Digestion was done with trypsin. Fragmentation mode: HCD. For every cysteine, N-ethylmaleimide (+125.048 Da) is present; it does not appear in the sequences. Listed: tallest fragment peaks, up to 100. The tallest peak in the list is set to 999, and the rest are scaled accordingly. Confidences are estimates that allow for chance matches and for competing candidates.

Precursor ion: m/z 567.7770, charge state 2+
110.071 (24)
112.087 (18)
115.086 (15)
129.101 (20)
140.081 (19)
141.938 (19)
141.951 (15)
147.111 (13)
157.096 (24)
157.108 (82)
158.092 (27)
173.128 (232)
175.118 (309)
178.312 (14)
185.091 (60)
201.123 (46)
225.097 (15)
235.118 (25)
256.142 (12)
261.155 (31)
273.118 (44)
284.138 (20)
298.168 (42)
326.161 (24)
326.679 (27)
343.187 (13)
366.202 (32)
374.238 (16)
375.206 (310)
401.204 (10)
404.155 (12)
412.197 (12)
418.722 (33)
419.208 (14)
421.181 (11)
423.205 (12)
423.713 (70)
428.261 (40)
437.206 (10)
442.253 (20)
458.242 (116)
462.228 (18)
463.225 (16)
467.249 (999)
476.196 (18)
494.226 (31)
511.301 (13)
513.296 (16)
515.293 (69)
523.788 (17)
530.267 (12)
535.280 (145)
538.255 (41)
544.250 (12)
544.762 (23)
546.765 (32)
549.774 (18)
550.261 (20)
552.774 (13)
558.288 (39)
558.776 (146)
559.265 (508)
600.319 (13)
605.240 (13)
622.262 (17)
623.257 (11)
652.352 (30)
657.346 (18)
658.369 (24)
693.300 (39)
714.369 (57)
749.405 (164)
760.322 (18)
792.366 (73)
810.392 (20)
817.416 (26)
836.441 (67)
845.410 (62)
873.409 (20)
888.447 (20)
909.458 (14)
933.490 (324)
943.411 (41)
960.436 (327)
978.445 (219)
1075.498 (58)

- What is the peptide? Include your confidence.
  RWVASGGMDR - very high

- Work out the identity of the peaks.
  imm R-NH3	112.09
y1-H2O+	157.11
y1-NH3+	158.09
y1+	175.12
y2-NH3+	273.12
b2-NH3+	326.16
b2+	343.19
y3-NH3+	404.16
y3+	421.18
b8++	423.21
b3+	442.25
b4+	513.30
prec-H2O++	558.78
prec-NH3++	559.27
b5+	600.32
y6-NH3+	605.24
y6+	622.26
b6+	657.35
y7+	693.30
b7+	714.37
y8+	792.37
a8+	817.42
b8+	845.41
b9-NH3+	943.41
b9+	960.44
y9+	978.45

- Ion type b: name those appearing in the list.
  b2, b3, b4, b5, b6, b7, b8 and b9.

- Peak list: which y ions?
  y1, y3, y6, y7, y8 and y9.

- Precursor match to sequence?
  The m/z calculates to 567.7773, so the error is -0.5 ppm.